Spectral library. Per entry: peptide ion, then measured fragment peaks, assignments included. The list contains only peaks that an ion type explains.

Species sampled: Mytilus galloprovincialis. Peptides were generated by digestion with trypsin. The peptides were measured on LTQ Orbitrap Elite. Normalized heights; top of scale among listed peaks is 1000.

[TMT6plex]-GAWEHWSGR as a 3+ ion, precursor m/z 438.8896
102.054   109 = imm(E) / 110.071   1000 = imm(H) / 158.092   80 = y1-NH3 / 175.119   128 = y1 / 215.115   39 = y2-NH3 / 230.170   177 = cleaved tag / 232.141   39 = y2 / 249.098   33 = internal EH-H2O /
267.109   36 = internal EH / 287.192   102 = b1 / 302.146   67 = y3-NH3 / 319.172   282 = y3 / 330.234   164 = a2 / 358.228   333 = b2 / 488.227   48 = y4-NH3 / 505.251   553 = y4 /
516.313   218 = a3 / 544.308   268 = b3 / 642.310   181 = y5 / 645.356   155 = a4 / 673.350   379 = b4 / 771.353   51 = y6 / 782.414   65 = a5 / 810.408   53 = b5
ID confidence: very strong

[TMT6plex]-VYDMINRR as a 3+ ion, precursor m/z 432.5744
104.053   189 = imm(M) / 112.087   74 = imm(R-NH3) / 136.076   307 = imm(Y) / 158.092   39 = y1-NH3 / 175.119   391 = y1 / 230.170   296 = cleaved tag / 279.097   57 = internal YD / 301.244   80 = a1 /
329.239   265 = b1 / 428.237   334 = y3-NH3 / 492.302   224 = b2 / 541.322   339 = y4-NH3 / 607.330   1000 = b3 / 672.361   169 = y5-NH3 / 710.374   45 = a4 / 738.370   169 = b4 /
787.391   182 = y6-NH3 / 950.452   255 = y7-NH3 / 967.478   82 = y7
ID confidence: very strong